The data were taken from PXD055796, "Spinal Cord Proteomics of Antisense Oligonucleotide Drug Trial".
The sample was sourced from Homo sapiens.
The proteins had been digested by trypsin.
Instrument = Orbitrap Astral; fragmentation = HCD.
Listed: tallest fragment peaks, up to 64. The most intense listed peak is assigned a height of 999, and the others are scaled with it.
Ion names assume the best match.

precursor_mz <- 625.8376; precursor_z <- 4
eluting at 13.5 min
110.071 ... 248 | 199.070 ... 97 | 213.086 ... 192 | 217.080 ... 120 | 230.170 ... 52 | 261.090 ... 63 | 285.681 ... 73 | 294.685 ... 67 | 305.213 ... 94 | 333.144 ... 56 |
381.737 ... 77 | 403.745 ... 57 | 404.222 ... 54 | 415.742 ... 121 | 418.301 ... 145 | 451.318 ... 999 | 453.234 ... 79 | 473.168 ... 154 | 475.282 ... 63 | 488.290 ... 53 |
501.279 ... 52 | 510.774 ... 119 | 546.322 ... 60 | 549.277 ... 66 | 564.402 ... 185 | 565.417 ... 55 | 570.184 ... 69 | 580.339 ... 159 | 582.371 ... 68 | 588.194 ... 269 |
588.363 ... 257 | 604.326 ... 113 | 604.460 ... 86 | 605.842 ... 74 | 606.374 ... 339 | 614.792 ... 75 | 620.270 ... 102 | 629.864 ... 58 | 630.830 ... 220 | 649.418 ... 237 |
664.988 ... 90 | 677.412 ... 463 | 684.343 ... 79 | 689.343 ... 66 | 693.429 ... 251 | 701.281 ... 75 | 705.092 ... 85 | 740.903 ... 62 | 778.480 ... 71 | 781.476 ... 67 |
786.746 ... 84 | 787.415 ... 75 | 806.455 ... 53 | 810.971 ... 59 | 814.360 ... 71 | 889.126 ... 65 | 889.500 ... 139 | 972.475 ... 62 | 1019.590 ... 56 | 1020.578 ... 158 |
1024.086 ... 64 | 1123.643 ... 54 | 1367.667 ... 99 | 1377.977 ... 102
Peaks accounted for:
305.213: cleaved tag
381.737: y4-H2O(2+)
418.301: b1
451.318: y1
473.168: int(PDME)
564.402: y2
588.194: int(PDMED)
588.363: b3-H2O
606.374: b3
649.418: a4
677.412: b4
701.281: int(PDMEDI)
740.903: y10(2+)
889.500: b6
1123.643: y7
Candidate: [TMTpro]-ITSAPDMEDILTESEIK[TMTpro]
Estimated probability: 0.99
Chemical formula: C96[13C]14H184N20[15N]4O38S; Calculated monoisotopic mass: 2499.3275 Da; Cleavages seen: 8 of 16; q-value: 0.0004; Protein match: Translin-associated protein X (TSNAX, Q99598); Taxon: Homo sapiens; Residues the ladder does not order: T2-S3, P5-D6, E8-I10, L11-E15